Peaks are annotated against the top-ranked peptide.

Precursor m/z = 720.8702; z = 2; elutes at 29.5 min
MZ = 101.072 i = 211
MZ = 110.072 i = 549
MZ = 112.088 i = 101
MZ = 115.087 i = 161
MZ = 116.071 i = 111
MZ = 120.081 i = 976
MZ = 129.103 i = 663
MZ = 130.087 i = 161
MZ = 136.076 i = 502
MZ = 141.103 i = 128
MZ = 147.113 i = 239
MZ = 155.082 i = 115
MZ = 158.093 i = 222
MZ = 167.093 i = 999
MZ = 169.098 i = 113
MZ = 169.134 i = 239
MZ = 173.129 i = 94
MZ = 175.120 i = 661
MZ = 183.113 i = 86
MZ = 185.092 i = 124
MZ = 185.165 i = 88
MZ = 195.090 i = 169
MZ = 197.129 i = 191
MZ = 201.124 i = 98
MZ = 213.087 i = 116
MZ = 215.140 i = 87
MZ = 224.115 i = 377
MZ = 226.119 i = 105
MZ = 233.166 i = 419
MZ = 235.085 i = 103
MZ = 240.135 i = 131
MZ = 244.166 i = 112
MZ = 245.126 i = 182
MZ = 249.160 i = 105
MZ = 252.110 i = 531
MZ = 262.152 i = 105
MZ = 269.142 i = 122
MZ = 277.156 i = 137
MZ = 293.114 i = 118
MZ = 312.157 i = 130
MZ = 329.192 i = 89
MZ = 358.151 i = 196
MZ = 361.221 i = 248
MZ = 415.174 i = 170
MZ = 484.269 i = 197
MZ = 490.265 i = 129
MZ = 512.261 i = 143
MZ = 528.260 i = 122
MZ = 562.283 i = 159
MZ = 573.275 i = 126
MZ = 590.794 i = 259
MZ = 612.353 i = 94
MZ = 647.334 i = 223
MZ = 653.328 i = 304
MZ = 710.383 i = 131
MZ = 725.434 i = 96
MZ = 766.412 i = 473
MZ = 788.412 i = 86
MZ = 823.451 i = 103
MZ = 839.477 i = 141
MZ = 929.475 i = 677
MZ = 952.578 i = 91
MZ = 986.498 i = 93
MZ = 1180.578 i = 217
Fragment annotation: 110.07 [imm(H)] | 112.09 [imm(R-NH3)] | 120.08 [imm(F)] | 136.08 [imm(Y)] | 158.09 [y1-NH3] | 175.12 [y1] | 224.12 [GH(cam)-CO internal] | 233.17 [a2] | 245.13 [y2-NH3] | 249.16 [YL-CO internal] | 252.11 [GH(cam) internal] | 262.15 [y2] | 277.16 [YL internal] | 293.11 [YE internal] | 358.15 [H(cam)Y internal] | 361.22 [y3] | 415.17 [GH(cam)Y internal] | 484.27 [a4] | 490.27 [y4] | 512.26 [b4] | 528.26 [IGH(cam)Y internal] | 562.28 [y8²⁺] | 590.79 [y9²⁺] | 647.33 [y10²⁺] | 653.33 [y5] | 766.41 [y6] | 788.41 [b6] | 929.48 [y7] | 1180.58 [y9]
Proposed peptide: FIGH(cam)YLYEVSR (good)
Modified residues: carbamidomethylation on H4
Chemical formula: C68H97N17O18
Bonds covered: 10 of 10
Neutral mass: 1439.726 Da
Order taken from the database: none

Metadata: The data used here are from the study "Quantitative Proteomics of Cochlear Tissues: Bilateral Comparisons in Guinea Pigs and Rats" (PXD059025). The study covers Rattus norvegicus and Cavia porcellus. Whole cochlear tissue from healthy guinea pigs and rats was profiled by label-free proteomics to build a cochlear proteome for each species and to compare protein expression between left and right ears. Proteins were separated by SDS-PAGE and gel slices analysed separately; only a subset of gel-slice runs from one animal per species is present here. Sample details: run type: fraction series; material: cochlea (whole tissue); health: healthy; extract: SDS-PAGE in-gel trypsin digest; fraction: gel slice 4. The enzyme used for digestion was trypsin. Measured on Q Exactive (HCD).